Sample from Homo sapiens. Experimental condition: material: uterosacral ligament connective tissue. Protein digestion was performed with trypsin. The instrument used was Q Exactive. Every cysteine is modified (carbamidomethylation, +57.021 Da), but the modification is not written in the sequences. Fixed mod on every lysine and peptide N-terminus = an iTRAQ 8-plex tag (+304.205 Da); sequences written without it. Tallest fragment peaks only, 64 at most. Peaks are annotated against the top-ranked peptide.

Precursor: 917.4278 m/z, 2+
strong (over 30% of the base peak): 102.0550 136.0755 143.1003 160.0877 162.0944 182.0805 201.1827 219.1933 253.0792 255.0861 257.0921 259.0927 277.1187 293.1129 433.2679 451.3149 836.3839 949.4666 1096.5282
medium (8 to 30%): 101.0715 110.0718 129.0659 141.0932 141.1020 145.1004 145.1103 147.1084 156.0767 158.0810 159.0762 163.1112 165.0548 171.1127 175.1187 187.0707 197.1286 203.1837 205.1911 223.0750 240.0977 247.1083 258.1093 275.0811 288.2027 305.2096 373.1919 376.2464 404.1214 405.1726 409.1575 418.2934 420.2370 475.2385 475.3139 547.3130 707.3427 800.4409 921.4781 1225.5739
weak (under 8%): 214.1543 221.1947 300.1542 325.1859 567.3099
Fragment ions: 182.08 (y1); 433.27 (b1); 547.31 (b2); 707.34 (b3); 836.38 (b4); 949.47 (b5); 1096.53 (b6); 1225.57 (b7); 293.11 (y2-H2O); 921.48 (a5); 300.15 (int LGE); 404.12 (int NCE); 405.17 (int FEQ); 101.07 (imm(Q)); 102.06 (imm(E)); 136.08 (imm(Y)); 305.21 (intact tag)
Peptide call: QNCELFEQLGEY (0.99)
Modified residues: only the fixed ones | Chemical formula: C73[13C]7H120N19[15N]O27S | Calculated monoisotopic mass: 1832.8558 Da | Backbone bonds with an ion: 8 of 11 | Precursor neutral mass: 1832.841 Da | Termini: one end was not made by the enzyme | Order not shown by the fragments: Q8-E11